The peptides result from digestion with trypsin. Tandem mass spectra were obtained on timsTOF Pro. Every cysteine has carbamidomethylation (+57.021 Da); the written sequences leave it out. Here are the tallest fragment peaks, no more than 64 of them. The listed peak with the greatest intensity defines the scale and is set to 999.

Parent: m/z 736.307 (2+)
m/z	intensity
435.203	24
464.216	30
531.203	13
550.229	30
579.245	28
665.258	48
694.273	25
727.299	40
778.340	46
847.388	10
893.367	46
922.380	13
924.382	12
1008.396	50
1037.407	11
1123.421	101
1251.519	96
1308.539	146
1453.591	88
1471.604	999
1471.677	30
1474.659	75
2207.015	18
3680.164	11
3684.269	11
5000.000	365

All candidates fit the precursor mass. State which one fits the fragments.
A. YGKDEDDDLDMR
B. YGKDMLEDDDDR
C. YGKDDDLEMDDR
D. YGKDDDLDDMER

Answer: D (YGKDDDLDDMER).

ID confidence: confident, 99%
Matched peaks:
  1471.604 precursor
  1308.539 y11
  1123.421 y9
  1251.519 y10
  1008.396 y8
  665.258 y5
  778.340 y6
  893.367 y7
  727.299 precursor-H2O 2+
  550.229 y4
  464.216 b4
  579.245 b5
  694.273 b6
  435.203 y3
  922.380 b8
  1037.407 b9